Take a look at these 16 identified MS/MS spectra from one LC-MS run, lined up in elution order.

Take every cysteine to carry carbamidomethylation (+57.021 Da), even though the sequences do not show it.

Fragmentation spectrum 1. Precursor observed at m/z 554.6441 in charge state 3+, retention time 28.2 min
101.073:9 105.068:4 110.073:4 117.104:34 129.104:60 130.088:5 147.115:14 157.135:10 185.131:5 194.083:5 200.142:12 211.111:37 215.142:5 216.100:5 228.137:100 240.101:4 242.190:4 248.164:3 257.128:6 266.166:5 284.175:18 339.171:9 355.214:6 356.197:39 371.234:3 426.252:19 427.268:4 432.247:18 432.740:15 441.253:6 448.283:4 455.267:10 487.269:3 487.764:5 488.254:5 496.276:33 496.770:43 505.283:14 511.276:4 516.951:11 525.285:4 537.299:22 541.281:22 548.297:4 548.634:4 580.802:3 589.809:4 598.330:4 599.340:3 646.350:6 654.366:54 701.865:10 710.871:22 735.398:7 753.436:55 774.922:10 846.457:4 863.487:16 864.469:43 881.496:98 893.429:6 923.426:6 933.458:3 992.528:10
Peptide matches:
* IKEIETQEKDVTTK (prob. 0.90)
Peaks accounted for: immonium Q (101.07), y1-H2O (129.10), y1-NH3 (130.09), y1 (147.12), b2 (242.19), y2 (248.16), b3 (371.23), y4 (448.28), y13(3+) (516.95), y9(2+) (525.29), y10-H2O(2+) (580.80), y10(2+) (589.81), y11(2+) (646.35), y12-H2O(2+) (701.87), y12(2+) (710.87), y13(2+) (774.92)

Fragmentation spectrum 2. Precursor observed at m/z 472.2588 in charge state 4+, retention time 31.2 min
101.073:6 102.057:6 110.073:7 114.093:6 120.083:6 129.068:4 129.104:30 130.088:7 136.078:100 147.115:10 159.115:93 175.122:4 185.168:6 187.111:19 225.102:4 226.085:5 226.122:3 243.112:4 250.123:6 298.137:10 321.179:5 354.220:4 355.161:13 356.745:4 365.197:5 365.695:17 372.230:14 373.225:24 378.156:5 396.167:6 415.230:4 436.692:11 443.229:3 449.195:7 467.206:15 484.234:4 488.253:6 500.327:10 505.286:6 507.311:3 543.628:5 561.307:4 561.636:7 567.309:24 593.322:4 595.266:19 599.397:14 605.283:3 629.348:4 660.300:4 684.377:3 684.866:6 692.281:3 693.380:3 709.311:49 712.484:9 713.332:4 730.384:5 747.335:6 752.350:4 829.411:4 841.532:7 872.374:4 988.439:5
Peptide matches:
* SVADKQEDTAEIVKGPAK (prob. 0.99)
Peaks accounted for: immonium Q (101.07), immonium E (102.06), y1-H2O (129.10), y1-NH3 (130.09), y1 (147.12), a2 (159.12), b2 (187.11), int(GPA) (226.12), y4-H2O (354.22), y7(2+) (356.75), y4 (372.23), int(ADKQ) (443.23), y5 (500.33), y14(3+) (505.29), y10(2+) (507.31), y15(3+) (543.63), y16(3+) (567.31), y6 (599.40), y12(2+) (629.35), y13-H2O(2+) (684.38), y13-NH3(2+) (684.87), y13(2+) (693.38), y7 (712.48), y8 (841.53)
Likely interfering peptide: YGPHTLSGDDPTR [z=3] - y1 (175.12), y3 (373.23), y4 (488.25), y6 (660.30), y7 (747.34)

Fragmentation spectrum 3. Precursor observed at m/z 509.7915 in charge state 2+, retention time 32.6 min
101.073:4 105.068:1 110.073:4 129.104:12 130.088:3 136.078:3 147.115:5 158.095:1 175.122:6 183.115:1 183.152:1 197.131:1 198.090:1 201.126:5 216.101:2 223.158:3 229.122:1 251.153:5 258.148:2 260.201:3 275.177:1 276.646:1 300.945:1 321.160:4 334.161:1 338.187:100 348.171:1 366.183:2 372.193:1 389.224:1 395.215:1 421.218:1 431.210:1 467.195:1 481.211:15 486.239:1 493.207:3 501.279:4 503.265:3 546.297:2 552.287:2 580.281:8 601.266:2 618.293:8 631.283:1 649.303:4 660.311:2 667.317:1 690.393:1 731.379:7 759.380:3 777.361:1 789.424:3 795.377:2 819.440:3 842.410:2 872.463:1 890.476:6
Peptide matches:
* KAEMEAVIK (prob. 0.90)
Peaks accounted for: y1-H2O (129.10), y1-NH3 (130.09), y1 (147.12), b2-NH3 (183.12), y2 (260.20), parent-NH3(2+) (501.28), b6 (660.31), y6 (690.39), b7 (759.38), y7 (819.44), b8 (872.46), y8 (890.48)

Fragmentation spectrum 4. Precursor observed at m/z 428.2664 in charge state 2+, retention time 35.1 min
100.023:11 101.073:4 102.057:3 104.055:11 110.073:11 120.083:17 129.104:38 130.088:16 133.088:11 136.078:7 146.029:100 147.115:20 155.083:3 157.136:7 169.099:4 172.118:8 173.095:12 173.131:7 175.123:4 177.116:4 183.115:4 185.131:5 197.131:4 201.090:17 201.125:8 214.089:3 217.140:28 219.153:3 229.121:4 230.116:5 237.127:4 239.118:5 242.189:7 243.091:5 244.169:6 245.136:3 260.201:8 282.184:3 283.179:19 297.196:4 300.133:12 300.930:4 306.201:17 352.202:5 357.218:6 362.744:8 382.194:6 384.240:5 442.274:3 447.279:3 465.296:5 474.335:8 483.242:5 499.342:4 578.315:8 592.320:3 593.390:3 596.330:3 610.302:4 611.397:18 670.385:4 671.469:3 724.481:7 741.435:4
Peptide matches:
* MLHTIIK (prob. 0.99)
Peaks accounted for: immonium M (104.06), immonium H (110.07), y1-H2O (129.10), y1-NH3 (130.09), y1 (147.12), a2 (217.14), y2-H2O (242.19), b2 (245.14), y2 (260.20), y5-H2O(2+) (297.20), y5(2+) (306.20), int(LHT) (352.20), y6(2+) (362.74), b3 (382.19), y4 (474.34), b4 (483.24), b5-H2O (578.32), y5-H2O (593.39), b5 (596.33), y5 (611.40), y6 (724.48)

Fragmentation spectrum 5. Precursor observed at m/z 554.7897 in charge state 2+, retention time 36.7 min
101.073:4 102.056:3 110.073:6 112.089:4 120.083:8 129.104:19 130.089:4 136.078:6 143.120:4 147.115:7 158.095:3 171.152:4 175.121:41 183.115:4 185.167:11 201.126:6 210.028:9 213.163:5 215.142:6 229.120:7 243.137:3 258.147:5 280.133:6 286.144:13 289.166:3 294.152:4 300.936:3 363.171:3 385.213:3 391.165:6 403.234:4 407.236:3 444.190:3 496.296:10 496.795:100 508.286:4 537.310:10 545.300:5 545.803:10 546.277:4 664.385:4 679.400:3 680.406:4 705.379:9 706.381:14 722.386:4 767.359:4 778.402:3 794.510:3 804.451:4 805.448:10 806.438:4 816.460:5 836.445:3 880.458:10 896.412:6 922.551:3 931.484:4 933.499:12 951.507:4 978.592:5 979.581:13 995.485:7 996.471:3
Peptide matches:
* IDGTDVTLM[+15.9949]K (prob. 0.99)
Peaks accounted for: y1-H2O (129.10), y1-NH3 (130.09), y1 (147.12), a2 (201.13), b2 (229.12), a3 (258.15), b3 (286.14), y2 (294.15), y3 (407.24), y4 (508.29), parent-NH3(2+) (546.28), y6 (722.39), y8-CH4SO (816.46), y8 (880.46), y9-CH4SO (931.48), y9 (995.49)

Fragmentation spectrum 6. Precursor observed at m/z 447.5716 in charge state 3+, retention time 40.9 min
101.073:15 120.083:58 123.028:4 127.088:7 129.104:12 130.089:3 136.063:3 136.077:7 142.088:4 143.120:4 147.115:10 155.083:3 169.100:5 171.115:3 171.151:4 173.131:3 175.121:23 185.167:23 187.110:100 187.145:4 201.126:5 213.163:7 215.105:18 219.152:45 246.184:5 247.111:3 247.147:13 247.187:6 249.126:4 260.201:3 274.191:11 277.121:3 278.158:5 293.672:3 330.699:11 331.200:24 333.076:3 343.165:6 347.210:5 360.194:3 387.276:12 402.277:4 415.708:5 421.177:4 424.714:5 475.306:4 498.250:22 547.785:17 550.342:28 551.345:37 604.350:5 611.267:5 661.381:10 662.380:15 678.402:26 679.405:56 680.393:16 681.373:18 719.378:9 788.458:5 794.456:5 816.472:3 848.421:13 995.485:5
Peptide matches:
* FVVFEDEKTAR (prob. 0.99)
Peaks accounted for: immonium F (120.08), y1 (175.12), a2 (219.15), b2 (247.15), y5-H2O(2+) (293.67), y3 (347.21), y6(2+) (360.19), y7-H2O(2+) (415.71), y7(2+) (424.71), y4 (475.31), y8(2+) (498.25), y9(2+) (547.79), y5 (604.35), y6 (719.38), y7 (848.42), y8 (995.49)

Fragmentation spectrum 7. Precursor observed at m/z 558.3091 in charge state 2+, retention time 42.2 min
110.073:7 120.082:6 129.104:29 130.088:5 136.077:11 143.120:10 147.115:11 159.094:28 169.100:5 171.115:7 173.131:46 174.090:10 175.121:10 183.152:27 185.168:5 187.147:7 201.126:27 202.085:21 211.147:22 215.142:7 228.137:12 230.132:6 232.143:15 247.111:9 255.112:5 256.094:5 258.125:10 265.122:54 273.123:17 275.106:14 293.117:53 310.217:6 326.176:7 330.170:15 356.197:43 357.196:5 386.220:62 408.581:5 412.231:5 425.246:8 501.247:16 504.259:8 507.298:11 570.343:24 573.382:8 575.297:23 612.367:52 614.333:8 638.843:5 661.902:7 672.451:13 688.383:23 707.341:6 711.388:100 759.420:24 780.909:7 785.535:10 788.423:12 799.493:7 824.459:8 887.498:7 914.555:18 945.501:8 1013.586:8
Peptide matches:
* VAWALANQSR (prob. 0.90)
Peaks accounted for: a2 (143.12), immonium W (159.09), b2 (171.12), y1 (175.12), b3 (357.20), y4 (504.26), y5 (575.30), y6 (688.38), y7 (759.42), y8 (945.50)
Likely interfering peptide: SLEIVANLKK [z=2] - y1 (147.12), b2 (201.13), b3 (330.17), y5 (573.38), y6 (672.45), y7 (785.54)

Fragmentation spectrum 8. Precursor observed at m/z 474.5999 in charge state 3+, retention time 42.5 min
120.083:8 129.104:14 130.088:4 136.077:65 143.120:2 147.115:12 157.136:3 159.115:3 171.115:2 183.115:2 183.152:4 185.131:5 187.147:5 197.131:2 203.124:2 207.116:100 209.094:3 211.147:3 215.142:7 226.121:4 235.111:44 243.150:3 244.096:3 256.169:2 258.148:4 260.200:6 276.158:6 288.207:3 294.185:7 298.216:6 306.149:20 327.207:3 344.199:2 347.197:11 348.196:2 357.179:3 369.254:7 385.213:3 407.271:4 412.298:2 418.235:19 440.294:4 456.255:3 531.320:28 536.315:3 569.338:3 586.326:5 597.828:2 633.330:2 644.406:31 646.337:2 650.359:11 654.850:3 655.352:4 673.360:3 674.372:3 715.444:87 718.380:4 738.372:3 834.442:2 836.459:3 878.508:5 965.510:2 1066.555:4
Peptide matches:
* LNKTESVNELFK (prob. 0.90)
Peaks accounted for: immonium F (120.08), y1-H2O (129.10), y1-NH3 (130.09), y1 (147.12), y2 (294.19), y3 (407.27), y4 (536.32), b5 (586.33), y10(2+) (597.83), y5-NH3 (633.33), y11-NH3(2+) (646.34), y5 (650.36), y11(2+) (654.85), b6-H2O (655.35), b6 (673.36), y7 (836.46), y8 (965.51), y9 (1066.56)
Likely interfering peptide: AYALLAAEK [z=2] - b2 (235.11), y2 (276.16), b3 (306.15), y3 (347.20), y4 (418.24), y5 (531.32), y6 (644.41), y7 (715.44), y8 (878.51)

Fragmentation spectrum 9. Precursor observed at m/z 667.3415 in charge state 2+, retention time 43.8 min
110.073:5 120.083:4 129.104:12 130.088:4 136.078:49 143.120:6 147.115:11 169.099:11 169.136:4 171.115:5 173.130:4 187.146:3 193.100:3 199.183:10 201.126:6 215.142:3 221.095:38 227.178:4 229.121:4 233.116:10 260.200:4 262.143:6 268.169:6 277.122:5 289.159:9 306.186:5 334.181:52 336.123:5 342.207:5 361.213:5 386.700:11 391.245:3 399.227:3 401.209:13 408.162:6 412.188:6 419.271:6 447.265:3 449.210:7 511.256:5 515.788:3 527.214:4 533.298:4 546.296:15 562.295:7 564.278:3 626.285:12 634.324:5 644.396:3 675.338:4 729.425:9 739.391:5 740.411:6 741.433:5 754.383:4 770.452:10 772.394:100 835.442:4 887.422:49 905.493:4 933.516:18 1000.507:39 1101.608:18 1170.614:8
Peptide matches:
* YGIIDPEGQVDK (prob. 0.90)
Peaks accounted for: y1-H2O (129.10), y1-NH3 (130.09), immonium Y (136.08), int(GI-CO) (143.12), y1 (147.12), int(GI) (171.12), a2 (193.10), int(II-CO) (199.18), int(ID-CO) (201.13), b2 (221.10), int(II) (227.18), int(ID) (229.12), y2 (262.14), a3 (306.19), b3 (334.18), int(IID) (342.21), y3 (361.21), y7(2+) (386.70), int(GIID) (399.23), int(PEGQ) (412.19), a4 (419.27), b4 (447.27), int(PEGQV) (511.26), y5 (546.30), b5 (562.30), int(PEGQVD) (626.29), y6 (675.34), y7-H2O (754.38), y7 (772.39), y8 (887.42), y9 (1000.51), y11 (1170.61)

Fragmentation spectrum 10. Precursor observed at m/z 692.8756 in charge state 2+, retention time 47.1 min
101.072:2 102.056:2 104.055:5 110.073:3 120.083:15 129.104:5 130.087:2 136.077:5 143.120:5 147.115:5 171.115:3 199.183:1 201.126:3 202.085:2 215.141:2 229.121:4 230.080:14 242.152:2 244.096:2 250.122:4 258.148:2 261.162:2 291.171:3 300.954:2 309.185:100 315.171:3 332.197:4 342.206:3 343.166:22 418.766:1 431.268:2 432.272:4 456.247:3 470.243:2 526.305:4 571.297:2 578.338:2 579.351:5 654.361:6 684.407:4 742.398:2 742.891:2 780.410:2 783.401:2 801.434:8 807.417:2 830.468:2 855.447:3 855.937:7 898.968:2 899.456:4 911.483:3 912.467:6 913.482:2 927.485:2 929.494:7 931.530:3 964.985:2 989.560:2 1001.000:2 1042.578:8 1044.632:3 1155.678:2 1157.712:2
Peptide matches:
* NDLIQFGAHLEK (prob. 0.99)
Peaks accounted for: immonium Q (101.07), immonium E (102.06), immonium H (110.07), immonium F (120.08), y1-H2O (129.10), y1-NH3 (130.09), y1 (147.12), a2 (202.09), b2 (230.08), y2-H2O (258.15), a3 (315.17), int(DLI) (342.21), b3 (343.17), b4 (456.25), y4 (526.31), y10(2+) (578.34), y6 (654.36), y7 (801.43), y8-H2O (911.48), y8-NH3 (912.47), y8 (929.49), y9 (1042.58)

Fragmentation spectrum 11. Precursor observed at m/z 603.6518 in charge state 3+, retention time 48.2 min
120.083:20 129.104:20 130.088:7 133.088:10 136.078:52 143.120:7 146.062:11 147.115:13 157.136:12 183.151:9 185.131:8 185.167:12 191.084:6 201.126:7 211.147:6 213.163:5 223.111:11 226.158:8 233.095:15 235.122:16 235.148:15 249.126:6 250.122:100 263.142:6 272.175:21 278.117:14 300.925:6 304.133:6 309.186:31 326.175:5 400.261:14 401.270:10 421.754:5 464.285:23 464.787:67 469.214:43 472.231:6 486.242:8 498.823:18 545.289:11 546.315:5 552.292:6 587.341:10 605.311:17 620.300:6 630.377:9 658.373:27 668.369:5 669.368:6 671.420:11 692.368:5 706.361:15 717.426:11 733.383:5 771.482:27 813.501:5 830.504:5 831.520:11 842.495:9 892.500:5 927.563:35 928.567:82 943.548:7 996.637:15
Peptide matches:
* RFPGSIIANM[+15.9949]TGFEPR (prob. 0.90)
Peaks accounted for: immonium F (120.08), y2 (272.18), b8(2+) (421.75), b5 (545.29), b10(2+) (552.29), y5 (605.31), a6 (630.38), b6 (658.37), y6 (706.36), b8 (842.50)

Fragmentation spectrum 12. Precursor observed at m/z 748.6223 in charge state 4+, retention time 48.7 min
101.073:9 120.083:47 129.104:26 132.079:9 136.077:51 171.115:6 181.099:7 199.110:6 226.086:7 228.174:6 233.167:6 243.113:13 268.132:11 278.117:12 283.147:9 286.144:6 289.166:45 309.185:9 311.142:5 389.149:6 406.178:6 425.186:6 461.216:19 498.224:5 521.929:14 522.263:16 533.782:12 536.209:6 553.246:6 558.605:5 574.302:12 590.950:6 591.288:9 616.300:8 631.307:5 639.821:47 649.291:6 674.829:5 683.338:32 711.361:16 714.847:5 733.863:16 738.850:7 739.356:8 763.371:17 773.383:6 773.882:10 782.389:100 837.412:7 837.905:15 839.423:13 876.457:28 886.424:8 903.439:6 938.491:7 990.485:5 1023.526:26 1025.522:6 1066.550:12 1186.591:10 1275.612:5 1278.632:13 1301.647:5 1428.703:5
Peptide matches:
* VKSDADFIFYNQPTSPDGAVQHLGDNR (prob. 0.99)
Peaks accounted for: immonium Q (101.07), immonium F (120.08), immonium Y (136.08), int(AV) (171.12), int(PT-H2O) (181.10), int(PT) (199.11), b2 (228.17), int(NQ) (243.11), int(PTS-H2O) (268.13), int(YN) (278.12), int(FY-CO) (283.15), int(PTS) (286.14), y2 (289.17), int(FY) (311.14), int(YNQ) (406.18), int(FYN) (425.19), y4 (461.22), int(PTSPD) (498.22), y15(3+) (521.93), y15(3+)+i (522.26), y10(2+) (533.78), int(FYNQ) (553.25), y5 (574.30), y11(2+) (591.29), b6 (616.30), y12-NH3(2+) (631.31), y12(2+) (639.82), y13-NH3(2+) (674.83), y13(2+) (683.34), y6 (711.36), b12(2+) (714.85), y14(2+) (733.86), b7 (763.37), y15-H2O(2+) (773.38), y15-NH3(2+) (773.88), y15(2+) (782.39), y16-H2O(2+) (837.41), y16-NH3(2+) (837.91), y7 (839.42), b8 (876.46), y17(2+) (903.44), y8 (938.49), b9 (1023.53), y10 (1066.55), b10 (1186.59), y12 (1278.63), b12 (1428.70)

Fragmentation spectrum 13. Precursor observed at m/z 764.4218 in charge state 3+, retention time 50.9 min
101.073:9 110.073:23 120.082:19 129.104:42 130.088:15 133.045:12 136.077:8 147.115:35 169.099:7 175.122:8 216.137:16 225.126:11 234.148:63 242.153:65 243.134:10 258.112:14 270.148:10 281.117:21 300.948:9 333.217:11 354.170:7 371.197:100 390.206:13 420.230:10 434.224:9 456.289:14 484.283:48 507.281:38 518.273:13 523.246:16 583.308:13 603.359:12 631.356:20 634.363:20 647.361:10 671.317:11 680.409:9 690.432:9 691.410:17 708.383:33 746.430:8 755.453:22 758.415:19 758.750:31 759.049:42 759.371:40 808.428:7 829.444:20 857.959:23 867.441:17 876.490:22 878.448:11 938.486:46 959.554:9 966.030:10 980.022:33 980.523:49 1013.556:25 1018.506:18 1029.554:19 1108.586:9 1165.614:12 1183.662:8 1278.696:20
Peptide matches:
* EAAERNPVIQGIHLEGPFVSK (prob. 0.99)
Peaks accounted for: immonium Q (101.07), immonium H (110.07), immonium F (120.08), y1-H2O (129.10), y1-NH3 (130.09), y1 (147.12), y2-H2O (216.14), y2 (234.15), int(IQ) (242.15), y3 (333.22), b8(2+) (434.22), y9(2+) (507.28), b11(2+) (583.31), y6 (634.36), y12-H2O(2+) (647.36), b6 (671.32), b13(2+) (708.38), parent-H2O(3+) (758.42), parent-NH3(3+) (758.75), b15(2+) (829.44), b16(2+) (857.96), b8 (867.44), y8 (876.49), b18(2+) (980.02), b9 (980.52), y9 (1013.56), b19(2+) (1029.55), b10 (1108.59), b11 (1165.61), y11 (1183.66), b12 (1278.70)

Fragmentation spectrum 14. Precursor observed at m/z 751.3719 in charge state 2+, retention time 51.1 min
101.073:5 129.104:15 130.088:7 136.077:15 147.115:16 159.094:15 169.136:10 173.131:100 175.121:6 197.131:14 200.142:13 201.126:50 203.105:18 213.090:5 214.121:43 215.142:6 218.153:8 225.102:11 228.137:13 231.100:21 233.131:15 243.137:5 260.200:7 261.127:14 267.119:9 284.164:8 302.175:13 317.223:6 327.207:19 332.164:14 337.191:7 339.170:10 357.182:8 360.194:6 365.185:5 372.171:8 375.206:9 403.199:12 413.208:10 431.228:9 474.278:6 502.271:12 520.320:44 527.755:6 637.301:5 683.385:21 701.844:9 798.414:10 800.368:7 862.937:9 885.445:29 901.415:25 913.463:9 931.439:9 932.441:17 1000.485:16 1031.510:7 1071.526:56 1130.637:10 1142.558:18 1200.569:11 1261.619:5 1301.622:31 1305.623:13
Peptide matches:
* TVTEWSDYPYLK (prob. 0.99)
Peaks accounted for: y1-H2O (129.10), y1-NH3 (130.09), immonium Y (136.08), y1 (147.12), immonium W (159.09), a2 (173.13), b2 (201.13), int(TE-CO) (203.11), int(TE-H2O) (213.09), int(TE) (231.10), int(YP-CO) (233.13), y2 (260.20), int(YP) (261.13), b3-H2O (284.16), b3 (302.18), b4-H2O (413.21), y4 (520.32), y8-NH3(2+) (527.76), y5 (683.39), y6 (798.41), y7 (885.45), y8 (1071.53), y9 (1200.57), y10 (1301.62)
Likely interfering peptide: VPYAAVTYFDAER [z=2] - y1 (175.12), b2 (197.13), b3 (360.19), y3 (375.21), b5 (502.27), y5 (637.30), y6 (800.37), y7 (901.42), y8 (1000.49), y10 (1142.56), y11 (1305.62)

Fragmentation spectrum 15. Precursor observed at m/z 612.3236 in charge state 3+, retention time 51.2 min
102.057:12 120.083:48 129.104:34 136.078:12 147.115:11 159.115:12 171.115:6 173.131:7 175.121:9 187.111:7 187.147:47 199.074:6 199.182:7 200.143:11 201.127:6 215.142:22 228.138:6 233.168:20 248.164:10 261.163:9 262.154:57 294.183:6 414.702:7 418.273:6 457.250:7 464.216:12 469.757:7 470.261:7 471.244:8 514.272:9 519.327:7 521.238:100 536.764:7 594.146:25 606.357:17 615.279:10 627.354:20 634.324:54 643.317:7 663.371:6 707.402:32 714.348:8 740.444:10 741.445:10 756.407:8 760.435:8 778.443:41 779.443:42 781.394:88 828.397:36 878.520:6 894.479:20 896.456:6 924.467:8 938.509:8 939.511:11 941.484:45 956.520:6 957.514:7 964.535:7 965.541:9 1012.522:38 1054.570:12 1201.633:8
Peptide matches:
* AKDANDVNILFIGSDSR (prob. 0.99)
Peaks accounted for: immonium F (120.08), int(IG) (171.12), y1 (175.12), b2 (200.14), int(NI) (228.14), int(LF-CO) (233.17), int(LF) (261.16), y2 (262.15), b8(2+) (414.70), y4 (464.22), b9(2+) (471.24), y5 (521.24), b6 (615.28), y6 (634.32), b7 (714.35), y7 (781.39), b8 (828.40), y8 (894.48), b9 (941.48), b10 (1054.57), b11 (1201.63)
Likely interfering peptide: ANKAELIESVATSTGLTK [z=3] - y1 (147.12), y2 (248.16), y4 (418.27), b5 (514.27), y6 (606.36), b6 (627.35), y7 (707.40), b7 (740.44), y8 (778.44), b9 (956.52)

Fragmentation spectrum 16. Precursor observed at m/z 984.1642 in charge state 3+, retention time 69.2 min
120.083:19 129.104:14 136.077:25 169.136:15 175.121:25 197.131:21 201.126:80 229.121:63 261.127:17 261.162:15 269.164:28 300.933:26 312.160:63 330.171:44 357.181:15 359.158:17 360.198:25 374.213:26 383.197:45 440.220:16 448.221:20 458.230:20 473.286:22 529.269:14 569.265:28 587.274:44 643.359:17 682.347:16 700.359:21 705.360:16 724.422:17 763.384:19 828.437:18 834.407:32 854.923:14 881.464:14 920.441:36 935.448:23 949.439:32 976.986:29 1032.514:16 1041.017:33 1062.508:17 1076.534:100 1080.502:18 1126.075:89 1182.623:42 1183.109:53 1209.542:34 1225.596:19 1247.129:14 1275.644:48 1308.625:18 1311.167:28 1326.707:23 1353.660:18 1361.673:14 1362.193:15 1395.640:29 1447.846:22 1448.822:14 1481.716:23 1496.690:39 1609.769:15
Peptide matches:
* DLTAGEIVAQIMQVQQYLDEKETGDR (prob. 0.99)
Peaks accounted for: immonium Y (136.08), y1 (175.12), a2 (201.13), b2 (229.12), b3-H2O (312.16), b3 (330.17), int(TAGE) (359.16), b4-H2O (383.20), b5-H2O (440.22), y4 (448.22), b5 (458.23), b6-H2O (569.27), b6 (587.27), b7-H2O (682.35), b7 (700.36), y6 (705.36), y7 (834.41), y14(2+) (854.92), y15(2+) (920.44), y8 (949.44), y16(2+) (976.99), y17(2+) (1041.02), y18(2+) (1076.53), y19(2+) (1126.08), y20(2+) (1182.62), y10 (1225.60), y21(2+) (1247.13), y22(2+) (1275.64), y23(2+) (1311.17), y11 (1353.66), y12 (1481.72)
Likely interfering peptide: VPYLTSVEMADFFAEHI [z=2] - b2 (197.13), y2 (269.16), b3 (360.20), b4 (473.29), y6 (763.38), y9 (1080.50), y10 (1209.54), y12 (1395.64), y13 (1496.69), y14 (1609.77)

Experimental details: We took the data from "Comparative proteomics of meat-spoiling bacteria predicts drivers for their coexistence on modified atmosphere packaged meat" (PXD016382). Sample details: material: bacterial cells; medium: meat simulation medium; time: exponential growth phase. The enzyme used for digestion was trypsin. Run on Q Exactive HF-X, fragmented with HCD.